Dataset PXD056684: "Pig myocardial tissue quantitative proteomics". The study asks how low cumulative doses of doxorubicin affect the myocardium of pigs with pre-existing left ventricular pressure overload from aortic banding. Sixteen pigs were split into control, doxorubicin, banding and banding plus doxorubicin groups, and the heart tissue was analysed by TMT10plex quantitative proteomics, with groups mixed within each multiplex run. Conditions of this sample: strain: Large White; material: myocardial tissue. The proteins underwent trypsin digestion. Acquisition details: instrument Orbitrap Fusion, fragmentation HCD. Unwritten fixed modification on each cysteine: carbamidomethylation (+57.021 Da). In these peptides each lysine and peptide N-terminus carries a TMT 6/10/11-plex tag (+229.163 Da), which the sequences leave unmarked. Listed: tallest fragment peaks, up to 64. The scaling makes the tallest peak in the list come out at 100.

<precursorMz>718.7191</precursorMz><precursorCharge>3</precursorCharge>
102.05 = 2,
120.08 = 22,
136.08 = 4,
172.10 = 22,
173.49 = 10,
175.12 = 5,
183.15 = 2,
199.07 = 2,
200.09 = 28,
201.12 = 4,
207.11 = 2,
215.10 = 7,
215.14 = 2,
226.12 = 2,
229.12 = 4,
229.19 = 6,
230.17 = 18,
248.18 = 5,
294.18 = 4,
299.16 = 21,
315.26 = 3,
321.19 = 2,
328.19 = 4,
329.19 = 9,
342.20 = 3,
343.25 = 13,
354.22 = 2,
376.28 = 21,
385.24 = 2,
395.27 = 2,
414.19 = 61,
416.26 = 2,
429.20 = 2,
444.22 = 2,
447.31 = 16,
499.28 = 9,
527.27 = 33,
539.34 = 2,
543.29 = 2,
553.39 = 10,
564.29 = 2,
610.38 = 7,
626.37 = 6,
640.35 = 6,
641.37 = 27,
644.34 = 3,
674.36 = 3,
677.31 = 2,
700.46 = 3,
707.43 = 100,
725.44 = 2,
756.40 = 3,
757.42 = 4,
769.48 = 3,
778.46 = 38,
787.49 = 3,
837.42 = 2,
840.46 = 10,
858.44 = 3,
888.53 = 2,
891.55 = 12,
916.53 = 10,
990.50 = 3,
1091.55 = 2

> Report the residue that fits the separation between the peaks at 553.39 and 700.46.
A difference of 147.07 is observed; it matches phenylalanine (F), residue mass 147.07.

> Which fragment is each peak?
immonium E at 102.05 | immonium F at 120.08 | y1 at 175.12 | whole tag at 230.17 | a1 at 315.26 | y6^2+ at 321.19 | b1 at 343.25 | y4 at 416.26 | b3 at 553.39 | y6 at 641.37 | b4 at 700.46 | y7 at 756.40 | b5-H2O at 769.48 | b5 at 787.49 | a6 at 888.53 | b6 at 916.53 | y9 at 990.50 | y10 at 1091.55

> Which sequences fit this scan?
LPLFSEFTSFDPQGALR
Confidence: 99%
Competing matches: -

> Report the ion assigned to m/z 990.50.
Assignment for m/z 990.50: y9, i.e. the last 9 residues (SFDPQGALR), charge 1+.

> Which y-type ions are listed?
y1, y4, y6, y7, y9 and y10.

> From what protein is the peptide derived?
SLA class II histocompatibility antigen, DQ haplotype C alpha chain (P15980), residues 71 to 87; it is shared, with other genes numbering 16.

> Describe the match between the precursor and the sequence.
Since the calculated m/z is 718.7193, the error works out to -0.2 ppm.